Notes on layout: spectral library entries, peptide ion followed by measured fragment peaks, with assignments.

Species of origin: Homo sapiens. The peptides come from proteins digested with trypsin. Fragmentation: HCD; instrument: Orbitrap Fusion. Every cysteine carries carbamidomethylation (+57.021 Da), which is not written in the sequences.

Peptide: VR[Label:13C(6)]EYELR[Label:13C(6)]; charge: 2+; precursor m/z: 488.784
120.080 155
126.054 117
129.102 188
133.127 109
147.113 124
164.112 128 y1-NH3
171.076 188
173.432 137
174.056 149
175.119 281
181.139 477 y1
199.106 99
201.068 161
209.092 92
210.025 172
219.080 210
245.170 166 b2-NH3
247.073 192
258.109 93
260.197 215
262.197 90 b2
268.093 195
271.176 108
286.102 176
294.223 664 y2
358.212 84
401.744 394
403.730 228
417.244 161
449.765 86
450.272 999
452.258 923
470.304 110
471.295 189
480.270 106 prec-NH3^2+
505.785 173
507.771 157
509.384 123
509.799 151
542.365 128
554.301 138 b4
567.295 181
586.325 88 y4
608.831 101
655.357 286
666.345 110
676.318 120
678.319 87
683.346 881 b5
705.435 132
709.402 129
715.373 323 y5
723.424 148
768.436 151 a6
796.427 198 b6
802.483 629
806.453 379
847.451 108
860.466 211 y6-NH3
863.377 162
882.506 93
899.535 874
903.502 527
921.542 86
Confidence: firm, 99%

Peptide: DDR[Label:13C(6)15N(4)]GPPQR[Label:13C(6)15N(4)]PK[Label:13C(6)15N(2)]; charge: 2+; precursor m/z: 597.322
122.096 41
125.785 39
126.129 47
133.127 66
143.416 51
143.454 53
143.502 51
143.515 49
144.189 44
157.405 43
173.430 112
181.139 66
241.834 58
244.167 60
296.762 57
386.714 50
397.171 86 b3
414.241 77
456.245 69
466.224 74
471.739 343 b8^2+
472.246 111
473.285 110
482.297 444 y8^2+
497.334 102
515.738 91
529.269 669
530.795 189 y9-H2O^2+
539.305 91
539.807 776 y9^2+
566.287 153
569.785 80
578.794 149
579.289 313
587.803 421
588.307 999 prec-H2O^2+
589.299 158
643.407 62 y5
696.270 63
740.447 67 y6
779.449 68
797.474 249 y7
798.465 69
837.610 69
955.385 63
Confidence: firm, 99%